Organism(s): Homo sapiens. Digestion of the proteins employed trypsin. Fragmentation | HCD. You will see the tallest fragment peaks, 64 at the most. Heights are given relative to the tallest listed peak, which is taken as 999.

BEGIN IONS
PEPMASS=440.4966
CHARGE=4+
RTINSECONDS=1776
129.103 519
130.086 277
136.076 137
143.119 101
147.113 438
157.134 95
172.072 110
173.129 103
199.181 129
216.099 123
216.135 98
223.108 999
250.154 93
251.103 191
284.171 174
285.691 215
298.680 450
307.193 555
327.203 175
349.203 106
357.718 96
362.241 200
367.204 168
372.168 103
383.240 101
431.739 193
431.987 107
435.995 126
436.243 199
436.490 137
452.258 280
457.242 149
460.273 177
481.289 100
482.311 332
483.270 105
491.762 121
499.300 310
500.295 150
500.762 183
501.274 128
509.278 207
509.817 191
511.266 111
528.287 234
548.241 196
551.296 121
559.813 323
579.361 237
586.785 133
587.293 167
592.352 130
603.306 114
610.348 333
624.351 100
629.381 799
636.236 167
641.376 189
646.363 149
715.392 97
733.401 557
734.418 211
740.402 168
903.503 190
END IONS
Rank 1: (carb)-KREALTNGLSFHSKK (confidence 99%)
PTMs: carbamylation on the N-terminus
Elemental formula: C76H127N25O23
Calculated monoisotopic mass: 1757.9537 Da
Error: +2.1 ppm
Matched intensity: 39%
Bond coverage: 10 of 14
From protein: Autism susceptibility gene 2 protein (AUTS2, Q8WXX7)
Position in protein: 125-139
Species: Homo sapiens
Neutral mass: 1757.957 Da
Stretches of unproven order: K1-A4, S13-K14
Interpreted peaks: y1 147.11 | y3 362.24 | y4 499.30 | y4++ 250.15 | y5 646.36 | y6 733.40 | y6++ 367.20 | y8 903.50 | y8++ 452.26 | y9++ 509.28 | b4 528.29 | b5 641.38 | b8++ 457.24 | y1-H2O 129.10 | y1-NH3 130.09 | y4-H2O 481.29 | y6-H2O 715.39 | y9-NH3++ 500.76 | y10-NH3++ 551.30 | b4-NH3 511.27 | b5-NH3 624.35 | a4 500.30 | parent-H2O++++ 436.00 | parent-NH3++++ 436.24 | SFH internal 372.17 | parent-NH3++++ isotope 436.49